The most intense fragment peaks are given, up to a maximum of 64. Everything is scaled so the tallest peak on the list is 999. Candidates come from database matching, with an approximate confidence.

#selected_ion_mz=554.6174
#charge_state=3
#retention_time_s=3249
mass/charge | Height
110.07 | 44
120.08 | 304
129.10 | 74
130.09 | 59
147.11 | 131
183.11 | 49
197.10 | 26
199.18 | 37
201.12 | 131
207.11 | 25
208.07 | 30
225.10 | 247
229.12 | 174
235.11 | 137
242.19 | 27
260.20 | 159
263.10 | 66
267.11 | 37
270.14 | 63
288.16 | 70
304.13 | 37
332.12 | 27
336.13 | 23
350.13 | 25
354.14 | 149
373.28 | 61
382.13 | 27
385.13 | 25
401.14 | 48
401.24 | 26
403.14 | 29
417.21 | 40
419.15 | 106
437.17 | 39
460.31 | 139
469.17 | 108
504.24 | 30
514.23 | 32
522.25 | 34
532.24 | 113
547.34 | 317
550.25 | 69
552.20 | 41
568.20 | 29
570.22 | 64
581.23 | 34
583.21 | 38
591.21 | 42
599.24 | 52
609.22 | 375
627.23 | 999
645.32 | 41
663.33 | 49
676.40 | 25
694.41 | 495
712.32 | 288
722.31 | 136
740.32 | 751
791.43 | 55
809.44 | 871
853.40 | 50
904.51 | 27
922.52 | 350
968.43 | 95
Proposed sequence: SHEDTGILDFSSLLK
Confidence in the match: near certain
Modified residues: none
Molecular formula: C73H116N18O26
Calculated mass: 1660.8308 Da
Backbone bonds with an ion: 13 of 14
Protein: Myosin-binding protein C, cardiac-type (MYBPC3, Q14896)
Location: 286-300
Measured neutral mass: 1660.830 Da
Cleavage: one end was not made by the enzyme
Order not fixed by the main ion series: S1-H2
Peaks accounted for: immonium H at 110.07; immonium F at 120.08; y_1-H2O at 129.10; y_1-NH3 at 130.09; y_1 at 147.11; internal SL-H2O at 183.11; a_2 at 197.10; internal SL at 201.12; internal FS-CO at 207.11; b_2 at 225.10; internal LD at 229.12; internal FS at 235.11; y_2-H2O at 242.19; y_2 at 260.20; internal DF at 263.10; internal HE at 267.11; internal SSL-H2O at 270.14; internal SSL at 288.16; internal DFS-H2O at 332.12; b_3-H2O at 336.13; internal DFS at 350.13; b_3 at 354.14; y_3 at 373.28; internal HED at 382.13; internal SSLL at 401.24; internal EDTG at 403.14; internal DFSS at 437.17; y_4 at 460.31; b_4 at 469.17; y_5 at 547.34; b_5-H2O at 552.20; b_5 at 570.22; a_6 at 599.24; b_6-H2O at 609.22; b_6 at 627.23; y_6-H2O at 676.40; y_6 at 694.41; a_7 at 712.32; b_7-H2O at 722.31; b_7 at 740.32; y_7-H2O at 791.43; y_7 at 809.44; b_8 at 853.40; y_8-H2O at 904.51; y_8 at 922.52; b_9 at 968.43

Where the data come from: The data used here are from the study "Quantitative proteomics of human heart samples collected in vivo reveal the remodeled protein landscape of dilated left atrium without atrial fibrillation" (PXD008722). The sample was sourced from Homo sapiens. The sample: material: right atrium biopsy; clinical group: mitral valve regurgitation; fraction: 8. The peptides come from proteins digested with trypsin. MS2 spectra: HCD, acquired on Q Exactive.